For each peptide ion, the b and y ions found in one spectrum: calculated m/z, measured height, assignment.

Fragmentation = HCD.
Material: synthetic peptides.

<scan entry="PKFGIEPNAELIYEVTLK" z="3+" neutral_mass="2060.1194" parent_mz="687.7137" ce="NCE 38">
<productMz>752.42 147.11 865.50 672.37 361.24 978.59 226.15 460.31 589.36 260.20 543.33 1083.55 883.47 954.50 477.76 542.28 1107.63 385.22 901.47 442.24 1196.63 272.17</productMz>
<abundance>100 66 64 56 53 50 37 33 33 25 25 24 20 12 10 10 10 10 9 8 8 7</abundance>
<assignment>"y6" "y1" "y7" "b6" "y3" "y8" "b2" "y4" "y5" "y2" "b5" "b10" "b8" "b9" "b9++" "b10++" "y9" "b7++" "b16++" "b8++" "b11" "b5++"</assignment>
</scan>

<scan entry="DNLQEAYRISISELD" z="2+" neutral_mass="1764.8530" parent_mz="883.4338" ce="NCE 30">
<productMz>230.08 247.13 1303.66 1295.65 1519.74 990.46 343.16 1166.61 1190.58 1103.55 1095.57 932.50 1423.71 134.04 1390.70 463.20 495.74 595.79 471.22 600.26 376.17 816.92 695.85 552.28</productMz>
<abundance>100 69 45 39 35 32 31 29 26 24 23 21 17 13 13 11 10 9 9 7 6 6 6 5</abundance>
<assignment>"b2" "y2" "b11" "y11" "b13" "b8" "b3" "y10" "b10" "b9" "y9" "y8" "y12" "y1" "b12" "y4" "b8++" "b10++" "b4" "b5" "y3" "b14++" "b12++" "b9++"</assignment>
</scan>

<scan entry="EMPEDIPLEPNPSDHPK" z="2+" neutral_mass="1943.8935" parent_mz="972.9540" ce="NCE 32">
<productMz>1230.61 891.43 680.34 381.22 244.17 715.30 615.81 1020.47 1133.56 602.21 842.91 261.09 794.38 794.39 1343.70 1458.72 672.35 1684.82 496.25 487.19 446.22 812.35 1054.48 583.28 147.11 925.43 1587.76 567.28 908.43</productMz>
<abundance>100 50 17 14 9 8 7 6 6 5 4 4 4 4 4 3 2 2 1 1 1 1 1 1 1 1 1 1 1</abundance>
<assignment>"y11" "y8" "y6" "y3" "y2" "b6" "y11++" "y9" "y10" "b5" "y15++" "b2" "y7" "y14++" "y12" "y13" "y12++" "y15" "y4" "b4" "y8++" "b7" "b9" "y5" "y1" "b8" "y14" "y10++" "y16++"</assignment>
</scan>

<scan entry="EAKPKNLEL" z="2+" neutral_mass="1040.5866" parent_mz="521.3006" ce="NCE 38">
<productMz>713.42 132.10 554.33 781.46 616.37 841.51 261.14 201.09 668.37 910.50 455.75 357.21 329.18</productMz>
<abundance>100 82 46 20 19 18 17 12 11 11 9 5 4</abundance>
<assignment>"y6" "y1" "b5" "b7" "y5" "y7" "y2" "b2" "b6" "b8" "b8++" "y6++" "b3"</assignment>
</scan>

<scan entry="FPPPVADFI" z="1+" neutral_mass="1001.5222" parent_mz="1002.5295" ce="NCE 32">
<productMz>758.41 855.46 245.13 342.18 661.36 724.37 538.30 279.17 871.43 609.34</productMz>
<abundance>100 44 32 13 13 10 6 5 4 4</abundance>
<assignment>"y7" "y8" "b2" "b3" "y6" "b7" "b5" "y2" "b8" "b6"</assignment>
</scan>

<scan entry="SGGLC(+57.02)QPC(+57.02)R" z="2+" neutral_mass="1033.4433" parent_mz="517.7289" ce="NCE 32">
<productMz>720.29 432.20 560.26 202.08 890.40 360.65 175.12 145.06 315.17 833.38 475.20 335.15 947.42 417.19 474.21 603.26 445.70</productMz>
<abundance>100 81 37 33 14 13 12 11 10 10 4 4 3 3 2 1 1</abundance>
<assignment>"y5" "y3" "y4" "b3" "y7" "y5++" "y1" "b2" "b4" "y6" "b5" "y2" "y8" "y6++" "y8++" "b6" "y7++"</assignment>
</scan>

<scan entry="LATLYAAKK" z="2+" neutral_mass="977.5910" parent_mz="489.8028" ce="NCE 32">
<productMz>147.11 794.48 580.35 185.13 693.43 865.51 275.21 286.18 417.28 397.74</productMz>
<abundance>100 61 54 37 31 31 25 20 20 19</abundance>
<assignment>"y1" "y7" "y5" "b2" "y6" "y8" "y2" "b3" "y4" "y7++"</assignment>
</scan>

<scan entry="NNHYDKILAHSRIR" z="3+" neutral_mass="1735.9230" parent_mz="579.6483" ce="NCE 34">
<productMz>686.40 604.86 547.35 754.93 175.12 366.15 483.30 426.76 229.09 531.34 370.22 334.70 668.40 739.43 852.52 644.24 288.20 725.37 529.22</productMz>
<abundance>100 55 47 40 39 16 9 7 7 6 6 6 5 4 4 3 3 3 3</abundance>
<assignment>"y11++" "y10++" "y9++" "y12++" "y1" "b3" "y8++" "y7++" "b2" "y4" "y6++" "y5++" "y5" "y6" "y7" "b5" "y2" "b12++" "b4"</assignment>
</scan>

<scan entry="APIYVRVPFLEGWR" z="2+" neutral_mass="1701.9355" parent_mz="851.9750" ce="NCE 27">
<productMz>418.22 1285.73 904.47 175.12 1003.54 700.41 799.48 1528.83 169.10 445.24 282.18 1156.69 1342.75 544.31 767.93 629.86 816.46 711.39 1043.60 671.88 361.20</productMz>
<abundance>100 59 56 44 29 22 18 18 15 13 13 11 10 7 7 7 6 6 6 5 4</abundance>
<assignment>"y3" "b11" "y7" "y1" "y8" "b6" "b7" "b13" "b2" "b4" "b3" "b10" "b12" "b5" "y12++" "y10++" "y13++" "y11++" "b9" "b12++" "y2"</assignment>
</scan>

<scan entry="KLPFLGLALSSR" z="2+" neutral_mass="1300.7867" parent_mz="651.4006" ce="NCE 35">
<productMz>1060.61 703.41 816.49 530.81 963.56 533.30 242.19 646.39 462.27 1173.70 349.18 587.35 175.12 262.15 339.24 482.28 769.50 840.53 486.31</productMz>
<abundance>100 72 62 46 31 23 12 11 9 8 6 5 5 2 1 1 1 1 1</abundance>
<assignment>"y10" "y7" "y8" "y10++" "y9" "y5" "b2" "y6" "y4" "y11" "y3" "y11++" "y1" "y2" "b3" "y9++" "b7" "b8" "b4"</assignment>
</scan>

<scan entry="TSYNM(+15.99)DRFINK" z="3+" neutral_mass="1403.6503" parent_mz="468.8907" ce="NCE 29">
<productMz>608.79 652.31 527.26 189.09 261.16 261.16 147.11 470.24 677.41 792.44 1053.51 939.47 396.72 521.31 374.24 339.21</productMz>
<abundance>100 78 48 26 20 20 14 7 6 4 4 4 2 2 2 2</abundance>
<assignment>"y9++" "y10++" "y8++" "b2" "y2" "y4++" "y1" "y7++" "y5" "y6" "y8" "y7" "y6++" "y4" "y3" "y5++"</assignment>
</scan>